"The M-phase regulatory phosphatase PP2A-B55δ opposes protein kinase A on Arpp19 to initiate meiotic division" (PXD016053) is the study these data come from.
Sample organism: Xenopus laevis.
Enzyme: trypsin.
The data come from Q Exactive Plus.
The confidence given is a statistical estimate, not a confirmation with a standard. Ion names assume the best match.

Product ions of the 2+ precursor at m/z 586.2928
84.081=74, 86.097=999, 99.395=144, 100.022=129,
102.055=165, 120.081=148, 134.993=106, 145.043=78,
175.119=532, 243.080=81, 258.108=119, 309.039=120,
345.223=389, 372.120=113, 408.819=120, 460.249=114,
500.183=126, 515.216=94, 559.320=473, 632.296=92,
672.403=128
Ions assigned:
y1 +R: 175.119
y3 +GI: 345.223
y4 +D: 460.249
y5 +V: 559.320
y6 +I: 672.403
b2 +(-17.03)-QM: 243.080
b3 +E: 372.120
b4 +Q: 500.183
internal-EQ: 258.108
L/I immonium: 86.097
E immonium: 102.055
Interpretation: (-17.03)-QMEQIVDGIR
Estimated confidence: 99%
Chemical formula: C49H82N14O17S; Precursor error: +0.6 ppm; Share of listed intensity explained: 75%; Observed mass: 1170.571 Da; Residues the ladder does not order: Q1-M2, G8-I9